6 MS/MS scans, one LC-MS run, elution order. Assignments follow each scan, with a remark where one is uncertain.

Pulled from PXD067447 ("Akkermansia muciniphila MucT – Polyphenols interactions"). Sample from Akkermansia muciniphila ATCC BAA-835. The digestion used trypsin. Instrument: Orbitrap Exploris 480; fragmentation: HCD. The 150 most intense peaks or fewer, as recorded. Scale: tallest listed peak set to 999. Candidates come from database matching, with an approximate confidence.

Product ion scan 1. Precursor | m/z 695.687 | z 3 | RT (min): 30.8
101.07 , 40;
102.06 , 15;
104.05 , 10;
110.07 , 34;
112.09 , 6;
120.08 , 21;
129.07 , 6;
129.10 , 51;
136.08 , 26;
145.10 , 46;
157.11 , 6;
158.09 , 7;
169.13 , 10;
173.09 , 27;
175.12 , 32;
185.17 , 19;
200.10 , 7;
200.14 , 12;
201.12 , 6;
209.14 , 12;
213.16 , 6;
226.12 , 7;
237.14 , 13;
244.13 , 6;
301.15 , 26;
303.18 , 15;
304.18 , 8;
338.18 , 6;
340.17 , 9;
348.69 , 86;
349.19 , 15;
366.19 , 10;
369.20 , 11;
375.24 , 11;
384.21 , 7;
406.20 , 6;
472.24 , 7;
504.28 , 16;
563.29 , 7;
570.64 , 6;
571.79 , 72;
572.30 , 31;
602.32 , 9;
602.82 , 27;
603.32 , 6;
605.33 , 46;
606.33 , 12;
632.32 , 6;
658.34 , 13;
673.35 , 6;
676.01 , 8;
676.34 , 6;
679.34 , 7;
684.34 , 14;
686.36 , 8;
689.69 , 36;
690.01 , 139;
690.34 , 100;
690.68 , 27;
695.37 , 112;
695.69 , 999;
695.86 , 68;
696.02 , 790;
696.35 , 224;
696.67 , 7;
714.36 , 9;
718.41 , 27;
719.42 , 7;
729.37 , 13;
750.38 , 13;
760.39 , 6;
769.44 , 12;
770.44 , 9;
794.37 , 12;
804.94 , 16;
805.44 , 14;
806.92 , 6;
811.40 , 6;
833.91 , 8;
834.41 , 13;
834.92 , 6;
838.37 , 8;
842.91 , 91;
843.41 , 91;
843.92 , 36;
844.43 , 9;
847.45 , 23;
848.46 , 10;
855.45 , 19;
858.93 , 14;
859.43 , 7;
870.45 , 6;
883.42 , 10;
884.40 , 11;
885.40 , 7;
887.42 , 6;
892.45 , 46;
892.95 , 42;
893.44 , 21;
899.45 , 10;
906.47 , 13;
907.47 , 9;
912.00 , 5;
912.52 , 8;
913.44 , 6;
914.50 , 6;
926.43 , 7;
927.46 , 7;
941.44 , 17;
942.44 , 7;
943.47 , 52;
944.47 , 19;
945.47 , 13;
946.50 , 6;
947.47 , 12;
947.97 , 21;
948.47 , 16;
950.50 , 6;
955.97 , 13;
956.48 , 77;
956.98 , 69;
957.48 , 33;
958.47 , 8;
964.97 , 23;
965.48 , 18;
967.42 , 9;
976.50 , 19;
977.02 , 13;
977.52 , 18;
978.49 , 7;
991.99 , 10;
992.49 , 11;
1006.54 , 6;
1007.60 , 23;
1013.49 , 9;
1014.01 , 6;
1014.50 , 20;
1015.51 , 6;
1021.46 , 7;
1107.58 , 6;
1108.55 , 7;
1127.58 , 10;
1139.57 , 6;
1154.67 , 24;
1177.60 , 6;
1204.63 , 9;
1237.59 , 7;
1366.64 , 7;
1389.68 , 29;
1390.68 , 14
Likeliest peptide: RMLQEAVDALFDNGRHGR
Estimated confidence: 0.99
Competing matches: none
Molecular formula: C87H141N31O27S
Monoisotopic mass: 2084.0334 Da
Share of listed intensity explained: 68%
Backbone bonds with an ion: 13 of 17
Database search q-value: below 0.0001
Precursor neutral mass: 2084.039 Da
Peaks accounted for: y(1) (175.12) | y(3) (369.20) | y(6)²⁺ (348.69) | y(7)²⁺ (406.20) | y(8) (958.47) | y(10)²⁺ (571.79) | y(13)²⁺ (714.36) | y(15)²⁺ (842.91) | y(16)²⁺ (899.45) | y(17)²⁺ (964.97) | b(5) (658.34) | b(6) (729.37) | b(8) (943.47) | b(8)²⁺ (472.24) | b(9) (1014.50) | b(10) (1127.58) | b(12) (1389.68) | b(15)²⁺ (858.93) | b(16)²⁺ (927.46) | b(17)²⁺ (955.97) | y(1)-H2O (157.11) | y(1)-NH3 (158.09) | y(6)-NH3 (679.34) | y(6)-NH3²⁺ (340.17) | y(7)-NH3 (794.37) | y(8)-NH3 (941.44) | y(15)-H2O²⁺ (833.91) | b(3)-NH3 (384.21) | p-H2O³⁺ (689.69) | p-NH3³⁺ (690.01) | p³⁺ (695.69) | immonium Q (101.07) | immonium E (102.06) | immonium M (104.05) | immonium H (110.07) | immonium R-NH3 (112.09) | immonium F (120.08) | y(6)²⁺ 13C (349.19) | y(10)²⁺ 13C (572.30) | p-NH3³⁺ 13C (690.34) | p-NH3³⁺ 13C2 (690.68) | p³⁺ 13C (696.02) | p³⁺ 13C2 (696.35) | y(15)-H2O²⁺ 13C (834.41) | y(15)-H2O²⁺ 13C2 (834.92) | y(15)²⁺ 13C (843.41) | y(15)²⁺ 13C2 (843.92) | b(15)²⁺ 13C (859.43) | y(8)-NH3 13C (942.44) | b(8) 13C (944.47) | y(17)²⁺ 13C (965.48) | b(9) 13C (1015.51) | b(12) 13C (1390.68)
Likely interfering peptide: TAQVPREYYEELTETVR, 3+, precursor 695.35. Ions: b(2) (173.09) | b(3) (301.15) | y(3) (375.24) | y(4) (504.28) | y(5) (605.33) | y(6) (718.41) | y(7) (847.45) | b(8) (945.47) | y(8) (976.50) | b(9) (1108.55) | b(10) (1237.59)

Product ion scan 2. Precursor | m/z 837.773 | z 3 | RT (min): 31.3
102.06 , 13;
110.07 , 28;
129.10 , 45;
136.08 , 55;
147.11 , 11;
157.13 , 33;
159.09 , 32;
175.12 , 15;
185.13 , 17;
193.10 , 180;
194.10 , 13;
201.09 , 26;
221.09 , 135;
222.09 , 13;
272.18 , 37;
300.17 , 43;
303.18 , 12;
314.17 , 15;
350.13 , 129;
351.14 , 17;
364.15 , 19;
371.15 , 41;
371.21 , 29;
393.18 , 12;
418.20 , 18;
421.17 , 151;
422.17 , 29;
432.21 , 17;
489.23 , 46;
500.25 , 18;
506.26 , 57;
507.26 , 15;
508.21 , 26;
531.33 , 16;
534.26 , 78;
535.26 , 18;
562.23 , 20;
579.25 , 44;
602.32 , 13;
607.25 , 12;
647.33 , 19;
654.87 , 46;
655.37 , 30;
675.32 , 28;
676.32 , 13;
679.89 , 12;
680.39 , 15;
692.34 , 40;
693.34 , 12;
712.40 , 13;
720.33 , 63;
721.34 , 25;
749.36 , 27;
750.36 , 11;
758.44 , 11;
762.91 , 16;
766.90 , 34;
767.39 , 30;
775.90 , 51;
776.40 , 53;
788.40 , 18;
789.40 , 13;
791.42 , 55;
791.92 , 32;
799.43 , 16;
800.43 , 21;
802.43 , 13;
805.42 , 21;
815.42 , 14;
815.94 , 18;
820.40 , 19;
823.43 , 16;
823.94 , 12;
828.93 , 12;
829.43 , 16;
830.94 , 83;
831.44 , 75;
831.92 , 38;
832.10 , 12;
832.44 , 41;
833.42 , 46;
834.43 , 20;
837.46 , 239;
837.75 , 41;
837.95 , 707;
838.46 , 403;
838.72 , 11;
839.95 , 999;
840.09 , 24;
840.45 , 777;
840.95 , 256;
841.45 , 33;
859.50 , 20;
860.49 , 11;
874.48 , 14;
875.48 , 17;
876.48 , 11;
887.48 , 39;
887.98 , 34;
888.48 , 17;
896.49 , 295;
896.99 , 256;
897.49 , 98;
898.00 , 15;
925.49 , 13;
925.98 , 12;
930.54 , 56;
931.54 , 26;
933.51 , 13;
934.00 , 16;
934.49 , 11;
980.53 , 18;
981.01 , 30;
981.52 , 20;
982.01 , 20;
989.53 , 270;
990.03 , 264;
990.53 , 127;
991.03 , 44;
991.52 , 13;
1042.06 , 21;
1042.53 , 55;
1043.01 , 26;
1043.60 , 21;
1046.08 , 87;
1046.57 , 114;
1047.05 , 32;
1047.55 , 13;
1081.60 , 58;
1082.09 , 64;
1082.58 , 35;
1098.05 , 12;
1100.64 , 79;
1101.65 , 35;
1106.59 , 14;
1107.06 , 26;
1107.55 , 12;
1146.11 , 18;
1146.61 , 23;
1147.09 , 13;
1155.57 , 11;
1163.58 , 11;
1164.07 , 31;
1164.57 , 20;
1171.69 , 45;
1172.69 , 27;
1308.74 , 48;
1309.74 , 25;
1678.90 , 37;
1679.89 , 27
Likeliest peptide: GYEALWLPGTDHAGIATQVRVEK
Estimated confidence: 0.99
Competing matches: none
Molecular formula: C113H175N31O34
Monoisotopic mass: 2510.2918 Da
Share of listed intensity explained: 70%
Backbone bonds with an ion: 16 of 22
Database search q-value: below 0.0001
Precursor neutral mass: 2510.297 Da
Peaks accounted for: y(1) (147.11) | y(4) (531.33) | y(7) (859.50) | y(8) (930.54) | y(10) (1100.64) | y(11) (1171.69) | y(12) (1308.74) | y(12)²⁺ (654.87) | y(13)²⁺ (712.40) | y(14)²⁺ (762.91) | y(15)²⁺ (791.42) | y(16) (1678.90) | y(16)²⁺ (839.95) | y(17)²⁺ (896.49) | y(18)²⁺ (989.53) | y(19)²⁺ (1046.08) | y(20)²⁺ (1081.60) | y(21)²⁺ (1146.11) | b(2) (221.09) | b(3) (350.13) | b(4) (421.17) | b(5) (534.26) | b(6) (720.33) | b(7) (833.42) | y(1)-H2O (129.10) | y(16)-H2O²⁺ (830.94) | y(17)-H2O²⁺ (887.48) | y(18)-H2O²⁺ (980.53) | y(18)-NH3²⁺ (981.01) | a(2) (193.10) | a(4) (393.18) | a(5) (506.26) | a(6) (692.34) | a(7) (805.42) | p-NH3³⁺ (832.10) | internal AL-CO (157.13) | internal AL (185.13) | internal EA (201.09) | internal LW-CO (272.18) | internal LW (300.17) | internal EAL (314.17) | internal YEA (364.15) | internal PGTD (371.15) | internal ALW (371.21) | internal EALW (500.25) | internal PGTDH (508.21) | internal PGTDHA (579.25) | immonium E (102.06) | immonium H (110.07) | immonium Y (136.08) | immonium W (159.09) | a(2) 13C (194.10) | b(2) 13C (222.09) | b(3) 13C (351.14) | b(4) 13C (422.17) | a(5) 13C (507.26) | b(5) 13C (535.26) | y(12)²⁺ 13C (655.37) | a(6) 13C (693.34) | b(6) 13C (721.34) | y(15)²⁺ 13C (791.92) | y(16)-H2O²⁺ 13C (831.44) | b(7) 13C (834.43) | y(16)²⁺ 13C (840.45) | y(16)²⁺ 13C2 (840.95) | y(16)²⁺ 13C3 (841.45) | y(17)-H2O²⁺ 13C (887.98) | y(17)-H2O²⁺ 13C2 (888.48) | y(17)²⁺ 13C (896.99) | y(17)²⁺ 13C2 (897.49) | y(17)²⁺ 13C3 (898.00) | y(8) 13C (931.54) | y(18)-NH3²⁺ 13C (981.52) | y(18)²⁺ 13C (990.03) | y(18)²⁺ 13C2 (990.53) | y(18)²⁺ 13C3 (991.03) | y(19)²⁺ 13C (1046.57) | y(20)²⁺ 13C (1082.09) | y(10) 13C (1101.65) | y(21)²⁺ 13C (1146.61) | y(11) 13C (1172.69) | y(12) 13C (1309.74)

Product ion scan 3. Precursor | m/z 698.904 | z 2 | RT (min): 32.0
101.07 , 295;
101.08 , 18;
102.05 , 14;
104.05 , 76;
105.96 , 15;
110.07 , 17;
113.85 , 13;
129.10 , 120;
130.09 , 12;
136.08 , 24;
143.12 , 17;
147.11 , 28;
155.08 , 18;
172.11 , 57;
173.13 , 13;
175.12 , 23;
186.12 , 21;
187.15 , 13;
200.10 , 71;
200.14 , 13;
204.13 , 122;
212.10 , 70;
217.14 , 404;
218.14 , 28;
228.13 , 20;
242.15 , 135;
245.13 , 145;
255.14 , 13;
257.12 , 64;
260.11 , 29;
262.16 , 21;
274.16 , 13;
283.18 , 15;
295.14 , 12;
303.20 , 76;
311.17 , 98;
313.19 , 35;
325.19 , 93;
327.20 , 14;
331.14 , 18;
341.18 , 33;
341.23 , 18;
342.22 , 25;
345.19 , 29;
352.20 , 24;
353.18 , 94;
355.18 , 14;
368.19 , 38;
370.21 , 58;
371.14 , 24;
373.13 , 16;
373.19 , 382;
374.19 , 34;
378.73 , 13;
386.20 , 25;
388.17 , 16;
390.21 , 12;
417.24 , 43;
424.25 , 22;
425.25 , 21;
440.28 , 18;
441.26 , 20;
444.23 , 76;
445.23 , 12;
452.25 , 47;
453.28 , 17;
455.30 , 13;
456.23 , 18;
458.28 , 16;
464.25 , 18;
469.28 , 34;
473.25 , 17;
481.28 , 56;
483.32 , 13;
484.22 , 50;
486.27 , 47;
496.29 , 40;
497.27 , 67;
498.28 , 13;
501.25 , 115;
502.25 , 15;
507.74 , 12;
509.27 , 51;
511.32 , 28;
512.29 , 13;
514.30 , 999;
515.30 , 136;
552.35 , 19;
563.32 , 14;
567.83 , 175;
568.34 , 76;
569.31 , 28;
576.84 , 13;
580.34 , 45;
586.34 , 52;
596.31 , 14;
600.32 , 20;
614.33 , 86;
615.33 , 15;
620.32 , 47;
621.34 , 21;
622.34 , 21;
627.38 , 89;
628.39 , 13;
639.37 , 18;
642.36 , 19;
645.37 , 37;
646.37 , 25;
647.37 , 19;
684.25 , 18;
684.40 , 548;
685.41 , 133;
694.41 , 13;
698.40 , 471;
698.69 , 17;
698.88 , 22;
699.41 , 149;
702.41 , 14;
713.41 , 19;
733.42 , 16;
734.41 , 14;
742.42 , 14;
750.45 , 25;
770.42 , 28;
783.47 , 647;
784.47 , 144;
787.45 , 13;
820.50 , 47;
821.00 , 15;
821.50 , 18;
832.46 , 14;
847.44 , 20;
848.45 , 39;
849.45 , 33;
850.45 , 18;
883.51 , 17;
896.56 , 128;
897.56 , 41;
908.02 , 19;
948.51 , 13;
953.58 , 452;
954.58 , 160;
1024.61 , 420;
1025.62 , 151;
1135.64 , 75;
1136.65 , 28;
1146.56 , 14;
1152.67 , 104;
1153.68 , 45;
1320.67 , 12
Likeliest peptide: MLQAGIVGLPNVGK
Estimated confidence: 0.99
Competing matches: none
Molecular formula: C62H109N17O17S
Monoisotopic mass: 1395.7908 Da
Share of listed intensity explained: 72%
Backbone bonds with an ion: 12 of 13
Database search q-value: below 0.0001
Precursor neutral mass: 1395.793 Da
Peaks accounted for: y(1) (147.11) | y(2) (204.13) | y(3) (303.20) | y(4) (417.24) | y(5) (514.30) | y(6) (627.38) | y(7) (684.40) | y(8) (783.47) | y(9) (896.56) | y(10) (953.58) | y(11) (1024.61) | y(12) (1152.67) | y(12)²⁺ (576.84) | b(2) (245.13) | b(3) (373.19) | b(4) (444.23) | b(5) (501.25) | b(6) (614.33) | b(7) (713.41) | b(8) (770.42) | b(9) (883.51) | y(1)-H2O (129.10) | y(1)-NH3 (130.09) | y(2)-H2O (186.12) | y(5)-NH3 (497.27) | y(12)-NH3 (1135.64) | b(3)-H2O (355.18) | b(5)-NH3 (484.22) | a(2) (217.14) | a(3) (345.19) | a(5) (473.25) | a(6) (586.34) | a(7) (685.41) | internal QA (200.10) | internal PN (212.10) | internal LQ (242.15) | internal QAG (257.12) | internal PNV (311.17) | internal LQA (313.19) | internal LPN (325.19) | internal GIVG (327.20) | internal PNVG (368.19) | internal LQAG (370.21) | internal LPNV (424.25) | immonium Q (101.07) | immonium M (104.05) | a(2) 13C (218.14) | b(3) 13C (374.19) | b(4) 13C (445.23) | y(5)-NH3 13C (498.28) | b(5) 13C (502.25) | y(5) 13C (515.30) | b(6) 13C (615.33) | y(8) 13C (784.47) | y(9) 13C (897.56) | y(10) 13C (954.58) | y(11) 13C (1025.62) | y(12)-NH3 13C (1136.65) | y(12) 13C (1153.68)

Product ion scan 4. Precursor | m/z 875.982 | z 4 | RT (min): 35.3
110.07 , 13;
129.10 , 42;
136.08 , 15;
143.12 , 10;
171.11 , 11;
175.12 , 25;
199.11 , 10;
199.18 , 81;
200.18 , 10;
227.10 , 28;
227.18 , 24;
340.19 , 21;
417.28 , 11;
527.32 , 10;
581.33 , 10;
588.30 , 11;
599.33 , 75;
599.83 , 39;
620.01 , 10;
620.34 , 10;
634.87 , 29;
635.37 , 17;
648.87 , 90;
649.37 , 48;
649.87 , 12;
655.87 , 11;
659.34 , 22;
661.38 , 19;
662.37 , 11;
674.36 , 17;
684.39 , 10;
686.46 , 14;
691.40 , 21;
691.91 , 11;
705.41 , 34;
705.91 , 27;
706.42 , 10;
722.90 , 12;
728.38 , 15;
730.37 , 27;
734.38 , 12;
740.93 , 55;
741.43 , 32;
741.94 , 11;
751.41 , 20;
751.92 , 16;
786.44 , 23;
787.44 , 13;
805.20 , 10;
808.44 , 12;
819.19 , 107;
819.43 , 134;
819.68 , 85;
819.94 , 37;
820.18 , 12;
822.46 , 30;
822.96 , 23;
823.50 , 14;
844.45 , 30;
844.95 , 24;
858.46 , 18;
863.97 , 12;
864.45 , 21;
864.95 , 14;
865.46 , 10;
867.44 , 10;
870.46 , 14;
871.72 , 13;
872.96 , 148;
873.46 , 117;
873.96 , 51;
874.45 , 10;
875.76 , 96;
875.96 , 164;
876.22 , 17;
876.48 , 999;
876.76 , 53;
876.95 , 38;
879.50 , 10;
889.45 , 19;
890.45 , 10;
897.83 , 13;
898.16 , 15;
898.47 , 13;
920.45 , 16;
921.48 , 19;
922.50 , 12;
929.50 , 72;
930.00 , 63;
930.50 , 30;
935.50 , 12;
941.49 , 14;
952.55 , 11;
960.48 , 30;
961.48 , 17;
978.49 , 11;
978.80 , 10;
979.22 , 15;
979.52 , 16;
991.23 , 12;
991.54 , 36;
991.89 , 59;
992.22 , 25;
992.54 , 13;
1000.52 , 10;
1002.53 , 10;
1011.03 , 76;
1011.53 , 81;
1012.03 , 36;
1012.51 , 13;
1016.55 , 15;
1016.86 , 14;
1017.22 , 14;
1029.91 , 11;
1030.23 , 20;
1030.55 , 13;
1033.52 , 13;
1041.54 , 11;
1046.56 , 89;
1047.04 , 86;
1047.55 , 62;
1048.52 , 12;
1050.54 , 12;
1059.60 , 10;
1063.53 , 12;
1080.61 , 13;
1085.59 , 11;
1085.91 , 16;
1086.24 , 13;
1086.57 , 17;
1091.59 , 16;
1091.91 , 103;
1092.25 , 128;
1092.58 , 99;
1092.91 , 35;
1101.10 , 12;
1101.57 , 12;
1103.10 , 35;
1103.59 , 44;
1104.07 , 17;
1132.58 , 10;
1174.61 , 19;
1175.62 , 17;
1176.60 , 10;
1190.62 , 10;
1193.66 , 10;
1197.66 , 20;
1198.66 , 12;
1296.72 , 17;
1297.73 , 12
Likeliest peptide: VAKVRLTNGEEVIAYIGGEGHNLQEHSIVLVR
Estimated confidence: 0.90
Competing matches: none
Molecular formula: C154H254N46O47
Monoisotopic mass: 3499.8899 Da
Share of listed intensity explained: 33%
Backbone bonds with an ion: 14 of 31
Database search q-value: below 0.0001
Precursor neutral mass: 3499.899 Da
Peaks accounted for: y(1) (175.12) | y(6) (686.46) | y(8) (952.55) | y(9) (1080.61) | y(12)²⁺ (722.90) | y(13)²⁺ (751.41) | y(15)²⁺ (844.45) | y(16)²⁺ (872.96) | y(17)²⁺ (929.50) | y(17)³⁺ (620.01) | y(18)²⁺ (1011.03) | y(18)³⁺ (674.36) | y(19)²⁺ (1046.56) | y(20)²⁺ (1103.10) | b(2) (171.11) | b(11) (1197.66) | b(11)²⁺ (599.33) | b(12) (1296.72) | b(12)²⁺ (648.87) | b(13)²⁺ (705.41) | b(14)²⁺ (740.93) | b(15)²⁺ (822.46) | y(16)-NH3²⁺ (864.45) | y(18)-NH3²⁺ (1002.53) | b(19)-H2O²⁺ (991.54) | a(2) (143.12) | p-NH3⁴⁺ (871.72) | immonium H (110.07) | immonium Y (136.08) | b(11)²⁺ 13C (599.83) | y(17)³⁺ 13C (620.34) | b(12)²⁺ 13C (649.37) | b(12)²⁺ 13C2 (649.87) | b(13)²⁺ 13C (705.91) | b(14)²⁺ 13C (741.43) | b(14)²⁺ 13C2 (741.94) | y(13)²⁺ 13C (751.92) | b(15)²⁺ 13C (822.96) | y(15)²⁺ 13C (844.95) | y(16)-NH3²⁺ 13C (864.95) | y(16)-NH3²⁺ 13C2 (865.46) | y(16)²⁺ 13C (873.46) | y(16)²⁺ 13C2 (873.96) | y(16)²⁺ 13C3 (874.45) | y(17)²⁺ 13C (930.00) | y(17)²⁺ 13C2 (930.50) | y(18)²⁺ 13C (1011.53) | y(18)²⁺ 13C2 (1012.03) | y(20)²⁺ 13C (1103.59) | b(11) 13C (1198.66) | b(12) 13C (1297.73)

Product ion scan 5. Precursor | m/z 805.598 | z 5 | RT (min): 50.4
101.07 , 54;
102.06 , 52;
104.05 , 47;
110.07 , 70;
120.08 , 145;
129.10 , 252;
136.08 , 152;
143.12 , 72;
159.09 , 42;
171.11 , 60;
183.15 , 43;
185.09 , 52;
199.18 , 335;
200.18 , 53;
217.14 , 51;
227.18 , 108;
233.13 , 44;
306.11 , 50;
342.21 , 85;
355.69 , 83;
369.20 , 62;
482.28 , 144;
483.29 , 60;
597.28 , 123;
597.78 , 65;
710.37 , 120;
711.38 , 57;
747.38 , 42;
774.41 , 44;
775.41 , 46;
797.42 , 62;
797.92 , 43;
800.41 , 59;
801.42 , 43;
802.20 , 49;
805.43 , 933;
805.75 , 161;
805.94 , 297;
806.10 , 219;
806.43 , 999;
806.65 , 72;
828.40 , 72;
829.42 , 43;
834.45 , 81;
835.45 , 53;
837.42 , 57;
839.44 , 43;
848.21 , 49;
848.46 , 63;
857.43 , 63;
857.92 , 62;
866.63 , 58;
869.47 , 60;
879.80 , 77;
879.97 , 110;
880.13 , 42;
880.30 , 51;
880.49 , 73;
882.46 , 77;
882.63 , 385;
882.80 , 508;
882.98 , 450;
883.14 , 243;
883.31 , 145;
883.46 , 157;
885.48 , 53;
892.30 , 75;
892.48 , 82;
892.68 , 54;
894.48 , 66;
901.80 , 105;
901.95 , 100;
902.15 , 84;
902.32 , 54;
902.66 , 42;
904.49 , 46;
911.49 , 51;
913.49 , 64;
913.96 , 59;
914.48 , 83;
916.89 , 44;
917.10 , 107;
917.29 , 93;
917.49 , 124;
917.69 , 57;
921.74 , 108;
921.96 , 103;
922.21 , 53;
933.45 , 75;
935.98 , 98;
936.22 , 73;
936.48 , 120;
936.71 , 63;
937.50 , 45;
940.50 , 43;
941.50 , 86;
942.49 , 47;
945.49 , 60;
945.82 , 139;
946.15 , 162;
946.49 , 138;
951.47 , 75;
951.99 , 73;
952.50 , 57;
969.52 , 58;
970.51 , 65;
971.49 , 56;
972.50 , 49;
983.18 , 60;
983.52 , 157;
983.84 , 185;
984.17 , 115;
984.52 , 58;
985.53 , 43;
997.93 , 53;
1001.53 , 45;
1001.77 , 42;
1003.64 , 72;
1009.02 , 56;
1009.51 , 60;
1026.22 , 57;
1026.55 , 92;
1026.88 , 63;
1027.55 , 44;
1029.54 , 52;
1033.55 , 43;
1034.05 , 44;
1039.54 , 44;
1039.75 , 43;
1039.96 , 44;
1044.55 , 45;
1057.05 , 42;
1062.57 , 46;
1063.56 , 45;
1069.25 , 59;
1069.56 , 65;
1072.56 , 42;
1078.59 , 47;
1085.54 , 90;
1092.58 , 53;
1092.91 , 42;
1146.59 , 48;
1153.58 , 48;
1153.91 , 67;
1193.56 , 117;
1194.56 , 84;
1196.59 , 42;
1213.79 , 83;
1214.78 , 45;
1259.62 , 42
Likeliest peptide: AYAHITGGGLPENLERFLGDYGADLSIPYWDNTAAQK
Estimated confidence: 0.60
Competing matches: another sequence or form (0.40)
Precursor neutral mass: 4022.954 Da
Peaks accounted for: y(8) (933.45) | y(10) (1193.56) | y(10)²⁺ (597.28) | b(9) (828.40) | b(10) (941.50) | b(17)²⁺ (913.96) | b(18)²⁺ (970.51) | b(24)²⁺ (1259.62) | y(1)-H2O (129.10) | a(9) (800.41) | a(10) (913.49) | p-NH3⁵⁺ (802.20) | immonium Q (101.07) | immonium E (102.06) | immonium H (110.07) | immonium F (120.08) | immonium Y (136.08) | immonium W (159.09) | y(10) 13C (1194.56)

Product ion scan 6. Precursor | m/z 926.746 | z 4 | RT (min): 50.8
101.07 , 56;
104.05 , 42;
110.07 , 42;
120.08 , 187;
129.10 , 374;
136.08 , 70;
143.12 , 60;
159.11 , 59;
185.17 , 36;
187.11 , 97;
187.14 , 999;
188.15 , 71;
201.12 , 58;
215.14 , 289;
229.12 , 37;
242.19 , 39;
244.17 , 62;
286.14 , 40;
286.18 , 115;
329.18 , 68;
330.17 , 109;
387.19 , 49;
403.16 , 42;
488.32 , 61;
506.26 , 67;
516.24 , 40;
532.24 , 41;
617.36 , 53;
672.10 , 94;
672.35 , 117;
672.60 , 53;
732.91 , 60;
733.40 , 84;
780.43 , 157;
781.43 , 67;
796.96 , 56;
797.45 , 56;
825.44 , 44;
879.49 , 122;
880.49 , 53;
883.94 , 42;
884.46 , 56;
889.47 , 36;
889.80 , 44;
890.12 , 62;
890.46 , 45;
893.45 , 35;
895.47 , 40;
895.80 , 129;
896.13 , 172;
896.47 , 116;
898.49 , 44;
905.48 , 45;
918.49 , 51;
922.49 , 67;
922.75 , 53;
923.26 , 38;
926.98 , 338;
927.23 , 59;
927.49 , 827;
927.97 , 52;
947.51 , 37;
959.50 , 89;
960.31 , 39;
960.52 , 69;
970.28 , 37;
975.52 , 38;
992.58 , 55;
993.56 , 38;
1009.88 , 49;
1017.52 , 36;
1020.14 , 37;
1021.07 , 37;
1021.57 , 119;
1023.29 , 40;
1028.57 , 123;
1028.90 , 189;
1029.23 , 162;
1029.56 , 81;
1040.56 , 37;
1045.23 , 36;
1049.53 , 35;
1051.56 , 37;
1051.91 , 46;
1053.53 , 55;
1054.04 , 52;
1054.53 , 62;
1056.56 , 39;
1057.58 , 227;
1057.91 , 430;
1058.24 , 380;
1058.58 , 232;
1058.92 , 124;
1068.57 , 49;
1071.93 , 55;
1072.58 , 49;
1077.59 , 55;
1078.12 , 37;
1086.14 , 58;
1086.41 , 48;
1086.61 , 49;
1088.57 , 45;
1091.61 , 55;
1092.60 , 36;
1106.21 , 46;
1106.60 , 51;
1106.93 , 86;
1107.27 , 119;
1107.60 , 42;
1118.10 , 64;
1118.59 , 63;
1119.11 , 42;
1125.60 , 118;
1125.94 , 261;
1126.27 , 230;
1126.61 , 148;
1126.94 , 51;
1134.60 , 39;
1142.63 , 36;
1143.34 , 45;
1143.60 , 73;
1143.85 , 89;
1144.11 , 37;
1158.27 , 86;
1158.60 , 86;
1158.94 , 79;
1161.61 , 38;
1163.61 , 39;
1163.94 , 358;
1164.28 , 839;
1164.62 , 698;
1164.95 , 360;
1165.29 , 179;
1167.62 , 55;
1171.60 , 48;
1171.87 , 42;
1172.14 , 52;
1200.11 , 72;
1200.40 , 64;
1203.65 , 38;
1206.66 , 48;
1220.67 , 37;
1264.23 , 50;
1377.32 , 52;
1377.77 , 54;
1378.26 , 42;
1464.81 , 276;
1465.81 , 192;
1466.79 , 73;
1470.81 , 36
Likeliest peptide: TLDGFSGSSVNIDKEISFTLKPFEVLVYEGGKVK
Estimated confidence: 0.90
Competing matches: none
Molecular formula: C170H267N39O53
Monoisotopic mass: 3702.9396 Da
Share of listed intensity explained: 58%
Backbone bonds with an ion: 13 of 33
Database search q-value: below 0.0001
Precursor neutral mass: 3702.955 Da
Peaks accounted for: y(5) (488.32) | y(6) (617.36) | y(7) (780.43) | y(8) (879.49) | y(9) (992.58) | y(13) (1464.81) | y(13)²⁺ (732.91) | y(14)²⁺ (796.96) | y(18)²⁺ (1021.07) | y(28)³⁺ (1028.57) | y(29)³⁺ (1057.58) | y(30)³⁺ (1106.60) | y(31)³⁺ (1125.60) | y(32)³⁺ (1163.94) | b(2) (215.14) | b(3) (330.17) | b(4) (387.19) | b(27)³⁺ (975.52) | y(1)-H2O (129.10) | b(5)-H2O (516.24) | a(2) (187.14) | p-NH3⁴⁺ (922.49) | internal SV-CO (159.11) | internal SV (187.11) | internal IS (201.12) | internal LD (229.12) | internal LK (242.19) | internal LDG (286.14) | immonium F (120.08) | immonium Y (136.08) | a(2) 13C (188.15) | y(13)²⁺ 13C (733.40) | y(7) 13C (781.43) | y(14)²⁺ 13C (797.45) | y(8) 13C (880.49) | p-NH3⁴⁺ 13C (922.75) | y(28)³⁺ 13C (1028.90) | y(28)³⁺ 13C2 (1029.23) | y(28)³⁺ 13C3 (1029.56) | y(29)³⁺ 13C (1057.91) | y(29)³⁺ 13C2 (1058.24) | y(29)³⁺ 13C3 (1058.58) | y(30)³⁺ 13C (1106.93) | y(30)³⁺ 13C2 (1107.27) | y(30)³⁺ 13C3 (1107.60) | y(31)³⁺ 13C (1125.94) | y(31)³⁺ 13C2 (1126.27) | y(31)³⁺ 13C3 (1126.61) | y(32)³⁺ 13C (1164.28) | y(32)³⁺ 13C2 (1164.62) | y(32)³⁺ 13C3 (1164.95) | y(13) 13C (1465.81)